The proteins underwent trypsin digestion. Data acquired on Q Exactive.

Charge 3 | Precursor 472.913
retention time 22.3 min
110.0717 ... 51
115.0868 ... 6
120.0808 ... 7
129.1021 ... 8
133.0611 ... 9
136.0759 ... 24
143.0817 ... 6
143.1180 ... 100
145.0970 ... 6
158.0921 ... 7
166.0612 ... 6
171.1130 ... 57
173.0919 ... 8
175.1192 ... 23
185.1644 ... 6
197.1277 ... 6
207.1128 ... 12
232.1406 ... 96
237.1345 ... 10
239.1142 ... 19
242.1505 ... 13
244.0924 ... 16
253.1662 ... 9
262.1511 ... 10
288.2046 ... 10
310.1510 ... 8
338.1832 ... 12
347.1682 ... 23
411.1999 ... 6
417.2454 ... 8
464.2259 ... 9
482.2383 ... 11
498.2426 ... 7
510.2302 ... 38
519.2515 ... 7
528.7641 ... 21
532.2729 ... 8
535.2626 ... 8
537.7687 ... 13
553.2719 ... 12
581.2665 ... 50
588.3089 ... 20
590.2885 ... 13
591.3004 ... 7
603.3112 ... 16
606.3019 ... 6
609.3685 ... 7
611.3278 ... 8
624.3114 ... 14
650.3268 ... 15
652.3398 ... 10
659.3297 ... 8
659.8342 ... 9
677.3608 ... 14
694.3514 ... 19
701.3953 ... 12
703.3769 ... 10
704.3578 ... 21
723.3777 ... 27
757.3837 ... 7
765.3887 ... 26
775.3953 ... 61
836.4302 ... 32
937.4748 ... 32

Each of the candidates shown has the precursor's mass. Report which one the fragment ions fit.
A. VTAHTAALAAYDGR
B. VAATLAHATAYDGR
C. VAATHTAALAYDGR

(C)

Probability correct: 0.99
Fragment ions:
110.0717 imm. H
115.0868 internal AA-CO
136.0759 imm. Y
143.0817 internal AA
143.1180 a2
145.0970 internal AT-CO
158.0921 y1-NH3
171.1130 b2
173.0919 internal AT
175.1192 y1
232.1406 y2
239.1142 internal TH
242.1505 b3
310.1510 internal ATH
347.1682 y3
411.1999 internal ATHT
510.2302 y4
528.7641 y10-H2O²⁺
537.7687 y10²⁺
581.2665 y5
650.3268 y13-H2O²⁺
652.3398 b7
659.3297 y13²⁺
659.8342 y13²⁺+i
694.3514 y6
723.3777 b8
765.3887 y7
836.4302 y8
937.4748 y9